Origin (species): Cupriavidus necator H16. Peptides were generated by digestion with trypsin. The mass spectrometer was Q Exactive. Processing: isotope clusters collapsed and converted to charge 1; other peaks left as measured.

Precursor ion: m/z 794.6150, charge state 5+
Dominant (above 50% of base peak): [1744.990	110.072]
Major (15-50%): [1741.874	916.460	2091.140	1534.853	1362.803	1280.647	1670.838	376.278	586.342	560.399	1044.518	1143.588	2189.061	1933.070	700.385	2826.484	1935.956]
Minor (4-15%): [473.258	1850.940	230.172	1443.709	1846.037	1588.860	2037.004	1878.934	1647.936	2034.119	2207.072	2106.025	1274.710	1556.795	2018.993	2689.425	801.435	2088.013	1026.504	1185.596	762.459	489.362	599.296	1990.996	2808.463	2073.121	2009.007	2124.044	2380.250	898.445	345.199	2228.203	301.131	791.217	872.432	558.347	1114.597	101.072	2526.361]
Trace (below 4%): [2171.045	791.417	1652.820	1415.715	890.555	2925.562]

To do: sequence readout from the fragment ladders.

The precursor at m/z 794.6150 with charge 5+ has a neutral mass of 3968.039 Da.

Starting from water plus a proton (19.018), the y series reads from the C-terminus:
y1 376.278: +357.260 = K(+229.16)
y2 489.362: +113.084 = L/I
y3 560.399: +71.037 = A
y5 762.459: +202.060 = a gap that fits A + M, or D + S (order open)
y(n) 1362.803: +600.344 = unidentified residues
y(n) 1534.853: +172.050 = a gap that fits D + G (order open)
y(n) 1647.936: +113.083 = L/I
y(n) 1744.990: +97.054 = P
y(n) 1846.037: +101.047 = T
y(n) 1933.070: +87.033 = S
y(n) 2034.119: +101.049 = T
y(n) 2091.140: +57.021 = G
y(n) 2228.203: +137.063 = H
y(n) 2526.361: +298.158 = unidentified residues
y(n) 2689.425: +163.064 = Y
y(n) 2826.484: +137.059 = H
y(n) 2925.562: +99.078 = V
Intact peptide (MH+) less the final y ion: 1043.48 = unidentified residues

b-ion ladder, read starting at the N-terminus, from a single proton (1.007):
b1 345.199: +344.192 = D with the terminal +229.16
b(n) 473.258: +128.059 = a gap that fits Q, or A + G (order open)
b(n) 586.342: +113.084 = L/I
b(n) 700.385: +114.043 = N
b(n) 801.435: +101.050 = T
b(n) 916.460: +115.025 = D
b(n) 1044.518: +128.058 = Q
b(n) 1143.588: +99.070 = V
b(n) 1280.647: +137.059 = H
b(n) 1443.709: +163.062 = Y
b(n) 1556.795: +113.086 = L/I
b(n) 1670.838: +114.043 = N
b(n) 1741.874: +71.036 = A
b(n) 1878.934: +137.060 = H
b(n) 1935.956: +57.022 = G
b(n) 2037.004: +101.048 = T
b(n) 2124.044: +87.040 = S

What the steps support is (tmt)-D[128.059 Da]LNTDQVHYLNAHGTSTPL[172.050 Da][600.344 Da][202.060 Da]ALK(tmt); they leave the rest open. Leu and Ile weigh the same, so both are written L.

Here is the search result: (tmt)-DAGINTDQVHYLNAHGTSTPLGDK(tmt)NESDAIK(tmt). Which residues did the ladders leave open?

128.059 = AG (calculated 128.059)
172.050 = GD (calculated 172.048)
600.344 = K(tmt)NE (calculated 600.343)
202.060 = SD (calculated 202.059)
Its calculated mass is 3968.048 Da, and the precursor gives 3968.039.

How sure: 99%
Peak labels: y1 376.278 | y2 489.362 | y3 560.399 | y5 762.459 | y8 1362.803 | y10 1534.853 | y11 1647.936 | y12 1744.990 | y13 1846.037 | y14 1933.070 | y15 2034.119 | y16 2091.140 | y17 2228.203 | y17^2 1114.597 | y20 2526.361 | y21 2689.425 | y22 2826.484 | y23 2925.562 | b1 345.199 | b3 473.258 | b4 586.342 | b5 700.385 | b6 801.435 | b7 916.460 | b8 1044.518 | b9 1143.588 | b10 1280.647 | b11 1443.709 | b12 1556.795 | b13 1670.838 | b14 1741.874 | b15 1878.934 | b16 1935.956 | b17 2037.004 | b18 2124.044 | y16-H2O 2073.121 | y22-H2O 2808.463 | b7-H2O 898.445 | b8-H2O 1026.504 | b13-H2O 1652.820 | b17-H2O 2018.993 | b18-H2O 2106.025 | b19-H2O 2207.072 | a4 558.347 | a11 1415.715 | a15 1850.940 | a17 2009.007 | precursor-NH3^5 791.217 | internal HY 301.131 | immonium Q 101.072 | immonium H 110.072 | tag ion 230.172 | precursor-NH3^5 M+1 791.417